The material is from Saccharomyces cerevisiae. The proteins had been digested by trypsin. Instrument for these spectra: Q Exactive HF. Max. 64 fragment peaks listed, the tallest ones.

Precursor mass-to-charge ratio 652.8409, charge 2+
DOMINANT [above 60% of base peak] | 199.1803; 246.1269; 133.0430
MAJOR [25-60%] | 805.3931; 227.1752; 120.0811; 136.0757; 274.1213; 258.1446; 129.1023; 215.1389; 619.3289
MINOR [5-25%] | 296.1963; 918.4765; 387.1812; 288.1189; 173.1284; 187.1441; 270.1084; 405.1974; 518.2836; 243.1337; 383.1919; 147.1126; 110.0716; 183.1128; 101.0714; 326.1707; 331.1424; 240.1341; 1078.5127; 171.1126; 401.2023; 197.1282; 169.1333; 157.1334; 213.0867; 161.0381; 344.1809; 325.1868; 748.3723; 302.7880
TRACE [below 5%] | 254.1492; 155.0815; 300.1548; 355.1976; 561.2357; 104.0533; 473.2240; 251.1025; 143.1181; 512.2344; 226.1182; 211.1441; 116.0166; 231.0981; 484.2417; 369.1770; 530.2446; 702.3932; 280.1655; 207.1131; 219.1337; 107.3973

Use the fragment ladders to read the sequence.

The precursor has m/z 652.8409 and charge 2+, which gives a neutral mass of 1303.667 Da.

y ladder as read from the C-terminus, with water plus a proton (19.018) as the base:
y1 147.1126: +128.0948 = K
y3 405.1974: +258.0848 = a gap consistent with E + E
y4 518.2836: +113.0862 = L/I
y5 619.3289: +101.0453 = T
y6 748.3723: +129.0434 = E
y7 805.3931: +57.0208 = G
y8 918.4765: +113.0834 = L/I
y9 1078.5127: +160.0362 = C(+57.02)
Delta mass, final y ion to intact peptide (MH+): 226.16 = a gap consistent with L/I + L/I

Result: (226.16 Da)C[Carbamidomethyl]LGETL(258.0848 Da)K, incomplete where a mass is shown. L = Leu or Ile.

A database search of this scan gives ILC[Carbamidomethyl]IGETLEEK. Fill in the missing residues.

- IL: calculated 226.168, observed 226.16
- EE: calculated 258.085, observed 258.0848
Total: 1303.669 Da calculated, 1303.667 Da from the precursor.

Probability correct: 0.99
Peak annotations:
129.1023 y1-H2O
133.0430 Imm-C(cam)
147.1126 y1
199.1803 a2
227.1752 b2
258.1446 y2-H2O
270.1084 internal GET-H2O
288.1189 internal GET
300.1548 internal IGE
326.1707 internal ETL-H2O
331.1424 internal C[Carbamidomethyl]IG
344.1809 internal ETL
401.2023 internal IGET
405.1974 y3
473.2240 internal ETLE
518.2836 y4
619.3289 y5
748.3723 y6
805.3931 y7
918.4765 y8
1078.5127 y9